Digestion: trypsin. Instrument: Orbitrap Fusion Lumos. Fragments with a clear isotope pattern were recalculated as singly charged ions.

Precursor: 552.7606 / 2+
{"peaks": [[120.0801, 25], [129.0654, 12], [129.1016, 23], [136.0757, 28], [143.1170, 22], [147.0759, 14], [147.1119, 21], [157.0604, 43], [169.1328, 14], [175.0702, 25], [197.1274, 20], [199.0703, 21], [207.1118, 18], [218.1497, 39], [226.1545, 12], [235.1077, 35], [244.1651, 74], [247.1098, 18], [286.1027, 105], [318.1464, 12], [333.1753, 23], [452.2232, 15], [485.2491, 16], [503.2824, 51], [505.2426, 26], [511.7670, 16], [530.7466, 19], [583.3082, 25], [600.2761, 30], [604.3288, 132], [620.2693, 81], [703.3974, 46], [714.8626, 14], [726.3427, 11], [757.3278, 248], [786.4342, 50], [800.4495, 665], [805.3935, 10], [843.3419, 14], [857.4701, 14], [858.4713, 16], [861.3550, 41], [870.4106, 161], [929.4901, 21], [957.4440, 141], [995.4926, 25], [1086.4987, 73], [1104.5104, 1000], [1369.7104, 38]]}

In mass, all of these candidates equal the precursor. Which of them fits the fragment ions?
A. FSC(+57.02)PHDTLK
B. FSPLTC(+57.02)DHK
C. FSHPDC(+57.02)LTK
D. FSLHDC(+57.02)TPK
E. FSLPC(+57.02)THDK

Choose D, FSLHDC(+57.02)TPK.

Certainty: firm, 99%
Peaks accounted for:
- y1, 147.1119
- y2, 244.1651
- y4, 505.2426
- y5, 620.2693
- y6, 757.3278
- y7, 870.4106
- y8, 957.4440
- b2, 235.1077
- b4, 485.2491
- b5, 600.2761
- b7, 861.3550
- y1-H2O, 129.1016
- y2-H2O, 226.1545
- b7-H2O, 843.3419
- a2, 207.1118
- precursor, 1104.5104
- immonium F, 120.0801